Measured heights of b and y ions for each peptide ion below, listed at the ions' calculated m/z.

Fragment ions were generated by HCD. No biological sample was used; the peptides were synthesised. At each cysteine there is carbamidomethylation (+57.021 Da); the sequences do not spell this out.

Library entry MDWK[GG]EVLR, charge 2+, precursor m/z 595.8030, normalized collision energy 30
472.769 <1.00>[y6++]  516.314 <0.81>[y4+]  758.452 <0.73>[y5+]
944.531 <0.52>[y6+]  1059.558 <0.47>[y7+]  175.119 <0.35>[y1+]
288.203 <0.26>[y2+]  247.075 <0.25>[b2+]  530.283 <0.24>[y7++]
387.271 <0.22>[y3+]  433.154 <0.08>[b3+]  675.292 <0.08>[b4+]
1016.487 <0.05>[b7+]  903.403 <0.04>[b6+]  379.730 <0.03>[y5++]
804.334 <0.03>[b5+]

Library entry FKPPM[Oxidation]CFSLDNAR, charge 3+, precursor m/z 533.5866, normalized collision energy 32
662.295 <1.00>[y11++]  675.342 <0.68>[y6+]  475.226 <0.42>[y4+]
588.310 <0.32>[y5+]  360.199 <0.29>[y3+]  613.768 <0.26>[y10++]
276.171 <0.22>[b2+]  822.410 <0.19>[y7+]  982.441 <0.16>[y8+]
726.342 <0.11>[y12++]  175.119 <0.10>[y1+]  565.242 <0.03>[y9++]
617.312 <0.03>[b5+]  777.342 <0.03>[b6+]  246.156 <0.02>[y2+]
924.411 <0.02>[b7+]  1011.443 <0.02>[b8+]  1129.476 <0.02>[y9+]
1226.529 <0.02>[y10+]  294.659 <0.01>[y5++]  309.159 <0.01>[b5++]
389.175 <0.01>[b6++]

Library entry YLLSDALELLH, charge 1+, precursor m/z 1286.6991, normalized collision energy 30
905.461 <1.00>[b8+]  156.077 <0.73>[y1+]  663.335 <0.60>[b6+]
1018.546 <0.44>[b9+]  382.245 <0.43>[y3+]  511.287 <0.32>[y4+]
776.419 <0.32>[b7+]  695.409 <0.31>[y6+]  277.155 <0.30>[b2+]
269.161 <0.29>[y2+]  624.372 <0.15>[y5+]

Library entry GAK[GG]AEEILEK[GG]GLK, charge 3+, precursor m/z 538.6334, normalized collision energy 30
688.399 <1.00>[y5+]  801.483 <0.97>[y6+]  700.326 <0.71>[b6+]
813.410 <0.52>[b7+]  559.356 <0.39>[y4+]  317.218 <0.25>[y3+]
401.245 <0.24>[y6++]  371.204 <0.22>[b3+]  147.113 <0.19>[y1+]
743.417 <0.17>[y11++]  571.283 <0.14>[b5+]  914.567 <0.12>[y7+]
442.241 <0.11>[b4+]  129.066 <0.07>[b2+]  350.667 <0.07>[b6++]
926.494 <0.07>[b8+]  457.787 <0.06>[y7++]  260.197 <0.05>[y2+]
649.341 <0.05>[b10++]  286.145 <0.03>[b5++]  1043.609 <0.03>[y8+]
1172.652 <0.03>[y9+]

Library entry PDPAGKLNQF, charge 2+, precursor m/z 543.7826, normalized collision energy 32
437.743 <1.00>[y8++]  874.478 <0.98>[y8+]  213.087 <0.79>[b2+]
706.388 <0.31>[y6+]  777.425 <0.31>[y7+]  166.086 <0.18>[y1+]
989.505 <0.12>[y9+]  294.145 <0.04>[y2+]  381.177 <0.04>[b4+]
649.367 <0.04>[y5+]  310.140 <0.03>[b3+]  408.188 <0.02>[y3+]
495.256 <0.02>[y9++]  521.272 <0.02>[y4+]  679.377 <0.02>[b7+]

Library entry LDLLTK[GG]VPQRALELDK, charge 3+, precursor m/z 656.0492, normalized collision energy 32
756.431 <1.00>[y12++]  812.973 <0.50>[y13++]  1069.600 <0.41>[y9+]
229.118 <0.40>[b2+]  342.202 <0.33>[b3+]  705.907 <0.27>[y11++]
535.304 <0.24>[y9++]  869.515 <0.24>[y14++]  927.028 <0.23>[y15++]
262.140 <0.15>[y2+]  584.838 <0.15>[y10++]  147.113 <0.11>[y1+]
375.224 <0.11>[y3+]  1168.668 <0.10>[y10+]  556.334 <0.07>[b5+]
504.266 <0.06>[y4+]  617.350 <0.03>[y5+]  688.388 <0.03>[y6+]
844.489 <0.03>[y7+]  455.286 <0.02>[b4+]  796.462 <0.02>[b13++]
972.547 <0.02>[y8+]  1410.806 <0.02>[y11+]  1511.854 <0.01>[y12+]

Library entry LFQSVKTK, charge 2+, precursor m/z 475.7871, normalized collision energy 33
690.414 <1.00>[y6+]  562.356 <0.91>[y5+]  837.483 <0.54>[y7+]
376.255 <0.36>[y3+]  419.245 <0.29>[y7++]  248.160 <0.28>[y2+]
261.160 <0.26>[b2+]  475.324 <0.22>[y4+]  147.113 <0.21>[y1+]
345.711 <0.07>[y6++]  389.218 <0.06>[b3+]  575.319 <0.02>[b5+]
804.461 <0.02>[b7+]

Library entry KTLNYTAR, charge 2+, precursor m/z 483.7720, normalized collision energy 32
838.442 <1.00>[y7+]  737.394 <0.75>[y6+]  624.310 <0.37>[y5+]
510.267 <0.18>[y4+]  175.119 <0.10>[y1+]  347.204 <0.06>[y3+]
230.150 <0.05>[b2+]  246.156 <0.05>[y2+]

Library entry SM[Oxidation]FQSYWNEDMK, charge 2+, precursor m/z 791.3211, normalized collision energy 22
1072.440 <1.00>[y8+]  235.075 <0.98>[b2+]  1347.567 <0.76>[y10+]
822.345 <0.58>[y6+]  985.408 <0.44>[y7+]  1200.499 <0.39>[y9+]
636.266 <0.35>[y5+]  382.143 <0.34>[b3+]  510.202 <0.34>[b4+]
674.287 <0.28>[y10++]  393.180 <0.21>[y3+]  278.153 <0.20>[y2+]
597.234 <0.20>[b5+]  522.223 <0.14>[y4+]  760.297 <0.13>[b6+]
946.376 <0.11>[b7+]  147.113 <0.10>[y1+]  747.805 <0.09>[y11++]
1189.462 <0.07>[b9+]  1304.489 <0.03>[b10+]  1060.419 <0.02>[b8+]
1435.529 <0.02>[b11+]